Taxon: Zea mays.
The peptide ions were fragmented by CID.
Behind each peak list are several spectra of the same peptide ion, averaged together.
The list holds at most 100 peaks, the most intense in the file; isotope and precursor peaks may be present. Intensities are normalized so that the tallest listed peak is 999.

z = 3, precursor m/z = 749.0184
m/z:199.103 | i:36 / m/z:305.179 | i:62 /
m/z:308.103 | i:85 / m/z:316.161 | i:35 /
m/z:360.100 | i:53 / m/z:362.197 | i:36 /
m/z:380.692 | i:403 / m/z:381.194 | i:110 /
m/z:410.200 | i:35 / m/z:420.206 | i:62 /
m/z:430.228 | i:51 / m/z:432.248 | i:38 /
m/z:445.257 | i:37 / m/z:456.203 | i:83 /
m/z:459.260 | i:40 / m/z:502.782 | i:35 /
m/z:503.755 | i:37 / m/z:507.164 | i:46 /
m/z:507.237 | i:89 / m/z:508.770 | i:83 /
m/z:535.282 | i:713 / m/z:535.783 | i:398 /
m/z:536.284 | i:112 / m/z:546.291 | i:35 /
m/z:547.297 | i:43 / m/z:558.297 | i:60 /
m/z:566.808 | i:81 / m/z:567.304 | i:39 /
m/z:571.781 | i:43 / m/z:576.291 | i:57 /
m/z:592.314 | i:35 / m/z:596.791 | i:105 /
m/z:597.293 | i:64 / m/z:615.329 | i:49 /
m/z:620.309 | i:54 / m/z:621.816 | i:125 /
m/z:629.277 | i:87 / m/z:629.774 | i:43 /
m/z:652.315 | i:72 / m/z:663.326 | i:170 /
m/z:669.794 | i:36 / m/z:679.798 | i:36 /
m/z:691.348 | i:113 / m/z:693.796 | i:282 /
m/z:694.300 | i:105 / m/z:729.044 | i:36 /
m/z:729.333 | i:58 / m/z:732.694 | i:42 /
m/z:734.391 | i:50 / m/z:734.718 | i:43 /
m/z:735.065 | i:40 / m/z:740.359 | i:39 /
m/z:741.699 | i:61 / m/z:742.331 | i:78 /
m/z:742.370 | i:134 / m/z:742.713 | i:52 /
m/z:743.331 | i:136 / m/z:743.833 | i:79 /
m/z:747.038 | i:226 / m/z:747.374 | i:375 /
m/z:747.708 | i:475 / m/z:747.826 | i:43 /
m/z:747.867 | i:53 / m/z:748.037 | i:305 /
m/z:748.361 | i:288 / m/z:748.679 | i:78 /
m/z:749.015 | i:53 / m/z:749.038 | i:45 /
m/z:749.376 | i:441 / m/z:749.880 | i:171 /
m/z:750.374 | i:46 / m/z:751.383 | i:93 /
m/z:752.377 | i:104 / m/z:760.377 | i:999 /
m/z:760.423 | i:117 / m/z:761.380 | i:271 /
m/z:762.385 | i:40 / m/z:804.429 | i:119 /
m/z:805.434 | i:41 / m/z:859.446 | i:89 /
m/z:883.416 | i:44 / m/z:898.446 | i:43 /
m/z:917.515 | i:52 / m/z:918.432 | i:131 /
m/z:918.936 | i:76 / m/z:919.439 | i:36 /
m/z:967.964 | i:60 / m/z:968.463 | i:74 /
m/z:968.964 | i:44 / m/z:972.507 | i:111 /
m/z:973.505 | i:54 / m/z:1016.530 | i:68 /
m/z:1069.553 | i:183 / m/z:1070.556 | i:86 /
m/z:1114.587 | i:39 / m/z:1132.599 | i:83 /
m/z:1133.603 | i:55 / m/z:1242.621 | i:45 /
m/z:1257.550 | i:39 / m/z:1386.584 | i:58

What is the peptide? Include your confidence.
GFPHNVVFDEDEVPSGVDASK
Conf.: 0.99
Also possible: none close

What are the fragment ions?
305.179 -> y3 | 420.206 -> y4 | 576.291 -> y6 | 663.326 -> y7 | 760.377 -> y8 | 380.692 -> y8++ | 859.446 -> y9 | 430.228 -> y9++ | 652.315 -> b6 | 751.383 -> b7 | 898.446 -> b8 | 507.237 -> b9++ | 1257.550 -> b11 | 629.277 -> b11++ | 1386.584 -> b12 | 693.796 -> b12++ | 743.331 -> b13++ | 742.370 -> y8-H2O | 749.015 -> precursor+++ | 360.100 -> internal DED | 456.203 -> internal PSGVD | 507.164 -> internal FDED | 547.297 -> internal PHNVV | 381.194 -> y8++ M+1 | 629.774 -> b11++ M+1 | 694.300 -> b12++ M+1 | 743.833 -> b13++ M+1 | 761.380 -> y8 M+1 | 762.385 -> y8 M+2

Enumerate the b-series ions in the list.
b6, b7, b8, b9, b11, b12 and b13.